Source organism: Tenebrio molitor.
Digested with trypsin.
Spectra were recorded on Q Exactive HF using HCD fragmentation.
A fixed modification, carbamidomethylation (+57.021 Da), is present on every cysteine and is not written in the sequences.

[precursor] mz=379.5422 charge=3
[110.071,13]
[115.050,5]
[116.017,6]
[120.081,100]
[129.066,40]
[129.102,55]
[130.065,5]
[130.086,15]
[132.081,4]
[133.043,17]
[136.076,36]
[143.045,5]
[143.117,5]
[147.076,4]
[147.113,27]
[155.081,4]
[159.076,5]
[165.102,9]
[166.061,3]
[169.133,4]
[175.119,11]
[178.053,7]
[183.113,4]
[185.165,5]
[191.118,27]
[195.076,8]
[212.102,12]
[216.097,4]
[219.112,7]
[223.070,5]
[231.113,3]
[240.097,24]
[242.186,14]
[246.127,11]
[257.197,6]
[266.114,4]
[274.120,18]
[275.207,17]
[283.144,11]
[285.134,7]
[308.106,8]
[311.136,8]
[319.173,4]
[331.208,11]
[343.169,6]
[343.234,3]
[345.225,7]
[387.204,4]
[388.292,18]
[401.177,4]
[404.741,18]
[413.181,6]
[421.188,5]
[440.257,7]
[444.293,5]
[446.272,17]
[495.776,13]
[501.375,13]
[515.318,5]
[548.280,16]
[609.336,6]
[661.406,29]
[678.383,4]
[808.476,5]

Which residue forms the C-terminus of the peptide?
K, lysine.

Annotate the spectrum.
147.113 y1 +K, 275.207 y2 +K, 388.292 y3 +L, 501.375 y4 +I, 661.406 y5 +C, 331.208 y5²⁺, 808.476 y6 +F, 404.741 y6²⁺, 440.257 y7²⁺ +A, 129.102 y1-H2O, 130.086 y1-NH3, 257.197 y2-H2O, 495.776 y8-NH3²⁺, 240.097 b2-H2O, 311.136 b3-H2O, 387.204 internal CIL, 421.188 internal FCI, 120.081 imm. F, 133.043 imm. C(cam)

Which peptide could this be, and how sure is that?
1) EQAFCILKK - 0.99